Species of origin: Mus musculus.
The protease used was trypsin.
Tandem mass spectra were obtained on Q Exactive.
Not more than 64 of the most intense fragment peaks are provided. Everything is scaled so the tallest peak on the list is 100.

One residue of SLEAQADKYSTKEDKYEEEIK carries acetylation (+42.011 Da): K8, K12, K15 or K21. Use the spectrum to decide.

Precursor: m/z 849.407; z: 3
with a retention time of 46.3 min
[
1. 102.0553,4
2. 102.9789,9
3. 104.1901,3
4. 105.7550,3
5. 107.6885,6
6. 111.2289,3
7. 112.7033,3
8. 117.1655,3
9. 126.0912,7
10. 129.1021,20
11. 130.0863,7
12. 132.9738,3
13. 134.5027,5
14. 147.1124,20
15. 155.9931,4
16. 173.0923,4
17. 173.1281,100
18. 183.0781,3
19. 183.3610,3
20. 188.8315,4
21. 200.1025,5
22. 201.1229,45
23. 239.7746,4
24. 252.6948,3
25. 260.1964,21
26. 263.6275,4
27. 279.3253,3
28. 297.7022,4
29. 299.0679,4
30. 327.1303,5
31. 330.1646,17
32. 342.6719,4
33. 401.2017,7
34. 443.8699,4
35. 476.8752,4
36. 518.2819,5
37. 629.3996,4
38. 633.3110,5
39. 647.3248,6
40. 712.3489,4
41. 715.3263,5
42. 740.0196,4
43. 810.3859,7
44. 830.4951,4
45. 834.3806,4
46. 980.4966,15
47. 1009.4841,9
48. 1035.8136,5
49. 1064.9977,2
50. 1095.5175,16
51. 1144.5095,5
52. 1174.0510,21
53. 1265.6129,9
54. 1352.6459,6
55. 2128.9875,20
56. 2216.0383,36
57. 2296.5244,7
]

For y7 at 980.4966 and y8 at 1095.5175, K15 gives a match and placement on K12 gives none. Agreement with y1 at 147.1124, y2 at 260.1964 and y6 at 810.3859 is found for K15 but not for K21. The ion evidence from y7 at 980.4966, y8 at 1095.5175 and y10 at 1352.6459 matches a modified K15 and not a modification on K8. The site is K15, that is, SLEAQADKYSTKEDK(ac)YEEEIK.

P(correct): 0.99
Peak identities: 102.0553 immonium E | 126.0912 immonium K(ac)-NH3 | 129.1021 y1-H2O | 130.0863 y1-NH3 | 147.1124 y1 | 173.1281 a2 | 200.1025 int AQ | 201.1229 b2 | 260.1964 y2 | 330.1646 b3 | 401.2017 b4 | 518.2819 y4 | 647.3248 y5 | 715.3263 b7 | 810.3859 y6 | 980.4966 y7 | 1009.4841 y16 2+ | 1064.9977 y17-NH3 2+ | 1095.5175 y8 | 1352.6459 y10 | 2128.9875 y17-NH3